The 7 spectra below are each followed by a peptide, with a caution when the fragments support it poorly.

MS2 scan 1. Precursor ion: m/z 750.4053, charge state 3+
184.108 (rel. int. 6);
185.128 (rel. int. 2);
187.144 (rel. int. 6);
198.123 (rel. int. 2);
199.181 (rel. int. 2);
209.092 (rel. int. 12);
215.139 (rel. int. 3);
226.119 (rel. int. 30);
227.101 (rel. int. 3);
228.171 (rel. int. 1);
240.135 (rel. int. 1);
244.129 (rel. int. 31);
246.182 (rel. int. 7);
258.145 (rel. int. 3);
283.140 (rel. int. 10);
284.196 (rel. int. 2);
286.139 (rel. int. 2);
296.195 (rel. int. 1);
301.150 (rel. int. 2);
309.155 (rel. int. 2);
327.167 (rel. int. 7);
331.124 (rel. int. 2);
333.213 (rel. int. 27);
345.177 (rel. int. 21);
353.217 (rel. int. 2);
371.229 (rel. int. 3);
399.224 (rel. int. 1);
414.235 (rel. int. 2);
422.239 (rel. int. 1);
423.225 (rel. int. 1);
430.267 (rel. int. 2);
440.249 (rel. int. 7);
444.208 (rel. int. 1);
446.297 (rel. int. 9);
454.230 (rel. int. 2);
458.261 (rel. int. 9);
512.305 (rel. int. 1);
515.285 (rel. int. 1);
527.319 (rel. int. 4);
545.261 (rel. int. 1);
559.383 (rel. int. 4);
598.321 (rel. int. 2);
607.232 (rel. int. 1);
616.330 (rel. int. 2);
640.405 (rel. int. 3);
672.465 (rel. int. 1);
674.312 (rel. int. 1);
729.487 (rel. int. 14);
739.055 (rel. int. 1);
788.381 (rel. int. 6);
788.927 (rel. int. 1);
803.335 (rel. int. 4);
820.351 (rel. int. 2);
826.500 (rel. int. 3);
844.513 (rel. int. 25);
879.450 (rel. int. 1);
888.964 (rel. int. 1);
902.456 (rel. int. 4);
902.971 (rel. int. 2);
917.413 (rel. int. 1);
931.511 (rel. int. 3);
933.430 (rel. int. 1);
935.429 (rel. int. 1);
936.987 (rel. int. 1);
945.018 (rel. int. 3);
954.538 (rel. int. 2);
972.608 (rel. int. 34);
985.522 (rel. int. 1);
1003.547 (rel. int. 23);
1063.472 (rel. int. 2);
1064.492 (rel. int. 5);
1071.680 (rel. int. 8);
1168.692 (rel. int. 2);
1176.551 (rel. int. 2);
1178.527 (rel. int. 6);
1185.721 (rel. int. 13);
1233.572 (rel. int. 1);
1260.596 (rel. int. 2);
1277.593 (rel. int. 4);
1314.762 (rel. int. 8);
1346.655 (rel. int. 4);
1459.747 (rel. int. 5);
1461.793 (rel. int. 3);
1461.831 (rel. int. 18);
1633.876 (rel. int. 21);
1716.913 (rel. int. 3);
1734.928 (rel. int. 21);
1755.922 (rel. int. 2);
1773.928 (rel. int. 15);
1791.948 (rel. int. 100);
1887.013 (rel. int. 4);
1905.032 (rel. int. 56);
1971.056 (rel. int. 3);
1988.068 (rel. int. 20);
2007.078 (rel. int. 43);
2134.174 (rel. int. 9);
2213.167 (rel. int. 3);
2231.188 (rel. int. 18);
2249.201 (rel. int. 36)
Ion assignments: 1734.928 y15 | 371.229 b4 | 515.285 b6 +GS | 1716.913 y15-18 | 902.971 y16-17(2+) | 296.195 b3-18 | 353.217 b4-18 | 2249.201 prec
Match: ISIGGSQPDEKLLTKSN(deam)VFSK
Estimated confidence: 0.25
Close rivals: ISIGGSQ(deam)PDEKLLTKSNVFSK, 0.15

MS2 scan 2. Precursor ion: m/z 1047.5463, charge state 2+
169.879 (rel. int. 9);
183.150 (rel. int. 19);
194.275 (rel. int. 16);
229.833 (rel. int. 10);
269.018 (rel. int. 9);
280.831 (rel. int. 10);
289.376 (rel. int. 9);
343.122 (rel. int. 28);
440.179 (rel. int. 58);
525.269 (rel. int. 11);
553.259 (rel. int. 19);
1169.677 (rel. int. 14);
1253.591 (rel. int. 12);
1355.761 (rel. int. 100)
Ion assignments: 1169.677 y11 | 1355.761 y13 +GE | 343.122 b3 +(fo)-EAN | 440.179 b4 +P | 553.259 b5 +L | 525.269 a5
Match: (fo)-EANPLWGETSTLVVAHTLK
Estimated confidence: 0.40

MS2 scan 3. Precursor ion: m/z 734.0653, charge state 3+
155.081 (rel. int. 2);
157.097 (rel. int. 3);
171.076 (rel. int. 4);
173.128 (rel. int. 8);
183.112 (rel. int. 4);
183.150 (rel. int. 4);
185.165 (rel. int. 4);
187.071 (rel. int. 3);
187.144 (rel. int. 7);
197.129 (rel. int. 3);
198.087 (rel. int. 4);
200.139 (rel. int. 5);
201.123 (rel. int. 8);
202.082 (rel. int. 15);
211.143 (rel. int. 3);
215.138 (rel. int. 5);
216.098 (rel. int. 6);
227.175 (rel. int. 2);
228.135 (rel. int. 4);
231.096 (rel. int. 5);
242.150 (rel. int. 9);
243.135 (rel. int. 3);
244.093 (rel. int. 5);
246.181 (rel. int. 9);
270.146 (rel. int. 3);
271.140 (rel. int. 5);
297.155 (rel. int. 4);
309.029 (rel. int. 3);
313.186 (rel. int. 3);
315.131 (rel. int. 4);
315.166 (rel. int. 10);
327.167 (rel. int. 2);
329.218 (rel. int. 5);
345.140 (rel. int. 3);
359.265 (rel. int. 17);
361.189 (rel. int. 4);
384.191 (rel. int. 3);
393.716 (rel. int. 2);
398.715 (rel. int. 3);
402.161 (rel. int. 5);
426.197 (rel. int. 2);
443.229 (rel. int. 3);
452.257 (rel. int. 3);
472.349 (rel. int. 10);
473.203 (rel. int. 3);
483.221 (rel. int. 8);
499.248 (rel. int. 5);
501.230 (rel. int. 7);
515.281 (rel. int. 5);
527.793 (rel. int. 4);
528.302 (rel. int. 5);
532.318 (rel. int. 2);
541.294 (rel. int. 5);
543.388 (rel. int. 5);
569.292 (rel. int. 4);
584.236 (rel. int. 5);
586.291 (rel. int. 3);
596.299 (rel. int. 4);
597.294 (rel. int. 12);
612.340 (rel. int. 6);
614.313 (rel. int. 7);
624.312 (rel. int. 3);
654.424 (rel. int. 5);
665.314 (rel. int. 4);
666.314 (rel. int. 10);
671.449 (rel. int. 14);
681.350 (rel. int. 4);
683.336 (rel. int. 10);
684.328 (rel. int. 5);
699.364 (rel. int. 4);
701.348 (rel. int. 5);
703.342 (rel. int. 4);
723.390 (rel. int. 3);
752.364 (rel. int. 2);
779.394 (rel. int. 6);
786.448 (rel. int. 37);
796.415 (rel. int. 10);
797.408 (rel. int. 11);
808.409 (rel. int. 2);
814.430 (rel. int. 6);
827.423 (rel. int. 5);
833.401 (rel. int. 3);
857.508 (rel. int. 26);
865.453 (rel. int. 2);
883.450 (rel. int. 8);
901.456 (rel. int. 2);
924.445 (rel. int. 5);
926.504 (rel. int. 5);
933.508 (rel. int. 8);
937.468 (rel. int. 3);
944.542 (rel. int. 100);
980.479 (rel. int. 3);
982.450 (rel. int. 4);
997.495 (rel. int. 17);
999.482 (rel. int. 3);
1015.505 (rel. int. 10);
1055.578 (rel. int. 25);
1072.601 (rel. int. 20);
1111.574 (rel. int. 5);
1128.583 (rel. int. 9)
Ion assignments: 246.181 y2 +VK | 359.265 y3 +L | 472.349 y4 +L | 543.388 y5 +A | 671.449 y6 +Q | 857.508 y8 +AD | 944.542 y9 +S | 1072.601 y10 +Q | 157.097 b2 +VG | 271.140 b3 +N | 501.230 b5 +TE | 614.313 b6 +L | 701.348 b7 +S | 814.430 b8 +I | 901.456 b9 +S | 1015.505 b10 +N | 1128.583 b11 +L | 654.424 y6-17 | 1055.578 y10-17 | 527.793 y10-18(2+) | 483.221 b5-18 | 596.299 b6-18 | 597.294 b6-17 | 683.336 b7-18 | 796.415 b8-18 | 797.408 b8-17 | 883.450 b9-18 | 997.495 b10-18 | 173.128 internal-LS-28 | 183.112 internal-LS-18 | 187.071 internal-AD | 198.087 internal-NT-18 | 200.139 internal-NL-28 | 201.123 internal-LS | 202.082 internal-SN | 215.138 internal-EL-28 | 216.098 internal-NT | 227.175 internal-LL | 228.135 internal-NL | 231.096 internal-TE | 242.150 internal-LQ | 243.135 internal-EL | 244.093 internal-DQ | 297.155 internal-ISN-18 | 313.186 internal-QAL | 315.131 internal-ADQ | 315.166 internal-ISN | 345.140 internal-NTE | 402.161 internal-GNTE
Match: VGNTELSISNLQSADQALLVK
Estimated confidence: 0.75

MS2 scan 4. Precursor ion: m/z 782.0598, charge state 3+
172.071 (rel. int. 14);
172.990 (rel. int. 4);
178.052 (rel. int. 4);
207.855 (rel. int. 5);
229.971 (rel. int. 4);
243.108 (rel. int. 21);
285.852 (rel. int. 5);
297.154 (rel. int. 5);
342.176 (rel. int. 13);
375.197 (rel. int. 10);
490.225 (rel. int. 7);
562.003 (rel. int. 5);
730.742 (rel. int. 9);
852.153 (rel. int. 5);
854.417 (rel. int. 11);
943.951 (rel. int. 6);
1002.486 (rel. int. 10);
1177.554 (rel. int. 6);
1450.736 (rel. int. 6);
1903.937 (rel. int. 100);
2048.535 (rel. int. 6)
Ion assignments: 375.197 y4 | 490.225 y5 +D | 1177.554 y12 | 1903.937 y19 | 172.071 b2 +GN | 243.108 b3 +A | 342.176 b4 +V | 943.951 y19-17(2+)
Match: GNAVVPLTGSRN(deam)GAQGQVFDGGNK
Estimated confidence: 0.85
PTMs: deamidation on N12; From protein: Peptidase M1 membrane alanine aminopeptidase domain-containing protein (SAMN05444388_104142, A0A1M5MDU4); Protein positions: 121-144

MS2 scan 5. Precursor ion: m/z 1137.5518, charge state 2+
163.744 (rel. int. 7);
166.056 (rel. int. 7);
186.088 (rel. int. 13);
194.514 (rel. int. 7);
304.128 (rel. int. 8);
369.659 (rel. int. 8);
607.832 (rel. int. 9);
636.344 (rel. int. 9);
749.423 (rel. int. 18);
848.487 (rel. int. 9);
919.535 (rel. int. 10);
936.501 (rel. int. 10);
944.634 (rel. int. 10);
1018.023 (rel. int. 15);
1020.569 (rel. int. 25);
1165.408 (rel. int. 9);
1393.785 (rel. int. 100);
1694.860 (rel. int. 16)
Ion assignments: 636.344 y6 | 749.423 y7 +L | 848.487 y8 +V | 919.535 y9 +A | 1020.569 y10 +T | 1393.785 y13 +PYL | 1694.860 y16 +GED | 186.088 b2 +GQ
Match: GQETYGEDPYLTAVLGDAFVK picked at isotope +1
Estimated confidence: 0.90
PTMs: none; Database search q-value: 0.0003; From protein: Beta-glucosidase (SAMN05444388_11740, A0A1M5VGR1); Protein positions: 155-175

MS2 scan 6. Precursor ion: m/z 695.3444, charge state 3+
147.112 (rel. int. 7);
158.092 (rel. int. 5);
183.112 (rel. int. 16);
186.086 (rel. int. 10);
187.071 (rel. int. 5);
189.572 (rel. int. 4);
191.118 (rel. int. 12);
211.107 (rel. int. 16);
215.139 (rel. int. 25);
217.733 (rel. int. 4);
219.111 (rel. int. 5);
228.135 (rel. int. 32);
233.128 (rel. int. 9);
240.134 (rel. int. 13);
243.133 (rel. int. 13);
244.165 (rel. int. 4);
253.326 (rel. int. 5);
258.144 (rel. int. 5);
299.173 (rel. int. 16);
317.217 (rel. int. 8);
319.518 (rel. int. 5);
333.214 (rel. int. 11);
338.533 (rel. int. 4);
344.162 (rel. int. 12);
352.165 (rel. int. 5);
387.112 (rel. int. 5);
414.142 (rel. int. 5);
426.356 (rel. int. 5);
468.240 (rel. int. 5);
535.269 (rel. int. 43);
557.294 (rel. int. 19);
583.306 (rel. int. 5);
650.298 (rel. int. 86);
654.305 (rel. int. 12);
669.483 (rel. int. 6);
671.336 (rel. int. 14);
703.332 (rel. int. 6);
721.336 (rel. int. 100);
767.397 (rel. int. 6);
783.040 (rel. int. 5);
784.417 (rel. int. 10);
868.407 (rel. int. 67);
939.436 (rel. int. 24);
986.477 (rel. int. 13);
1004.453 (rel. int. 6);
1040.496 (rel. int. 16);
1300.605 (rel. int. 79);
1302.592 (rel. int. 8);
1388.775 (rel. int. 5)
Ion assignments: 147.112 y1 +K | 333.214 y3 +SV | 535.269 y5 +SD | 650.298 y6 +N(deam) | 721.336 y7 +A | 868.407 y8 +F | 939.436 y9 +A | 1040.496 y10 +T | 1300.605 y12 +PY | 228.135 b2 +IN | 299.173 b3 +A | 671.336 b6 +DEK | 784.417 b7 +L | 703.332 y7-18 | 352.165 y7-18(2+) | 211.107 b2-17 | 654.305 b6-17 | 767.397 b7-17 | 158.092 internal-NA-28 | 186.086 internal-NA | 187.071 internal-AD | 191.118 internal-AF-28 | 219.111 internal-AF | 240.134 internal-EK-18 | 258.144 internal-EK
Match: INADEKLPYTAFAN(deam)SDSVK
Estimated confidence: 0.99
PTMs: deamidation on N14; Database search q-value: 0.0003

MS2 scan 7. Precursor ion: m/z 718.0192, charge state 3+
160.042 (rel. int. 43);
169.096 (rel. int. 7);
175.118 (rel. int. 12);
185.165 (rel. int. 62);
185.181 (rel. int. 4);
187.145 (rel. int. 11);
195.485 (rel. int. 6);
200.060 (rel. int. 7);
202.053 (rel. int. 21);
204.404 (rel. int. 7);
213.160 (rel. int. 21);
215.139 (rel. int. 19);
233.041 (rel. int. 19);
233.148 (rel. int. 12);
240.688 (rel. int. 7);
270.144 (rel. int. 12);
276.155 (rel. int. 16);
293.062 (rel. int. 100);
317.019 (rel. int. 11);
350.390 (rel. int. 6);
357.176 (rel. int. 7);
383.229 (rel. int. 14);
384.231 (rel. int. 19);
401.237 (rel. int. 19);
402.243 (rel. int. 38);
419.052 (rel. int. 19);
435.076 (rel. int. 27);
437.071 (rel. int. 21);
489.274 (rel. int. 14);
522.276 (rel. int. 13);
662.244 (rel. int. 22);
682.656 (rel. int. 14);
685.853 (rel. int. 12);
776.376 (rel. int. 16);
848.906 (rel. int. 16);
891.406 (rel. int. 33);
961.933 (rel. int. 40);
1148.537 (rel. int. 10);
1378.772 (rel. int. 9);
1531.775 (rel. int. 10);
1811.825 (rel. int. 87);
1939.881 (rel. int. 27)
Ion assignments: 276.155 y2 +EK | 776.376 y7 | 1148.537 y10 +EKN(deam) | 848.906 y15(2+) | 1811.825 y16 +D | 1939.881 y17 +Q | 213.160 b2 +VL | 961.933 y17-17(2+) | 185.165 a2 | 357.176 internal-LQD
Match: VLQDSYNALEKN(deam)SNDALEK
Estimated confidence: 0.85
PTMs: deamidation on N12; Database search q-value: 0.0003; From protein: Chemotaxis protein MotB (SAMN05444388_10823, A0A1M6PAU9); Protein positions: 90-108

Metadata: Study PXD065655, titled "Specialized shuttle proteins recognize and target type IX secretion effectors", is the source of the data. The material is from Flavobacterium johnsoniae. Digestion enzyme: trypsin. For these measurements the instrument was Q Exactive Plus. Peaks come from MaxQuant's processed lists, in which most multiply charged fragments are given as 1+.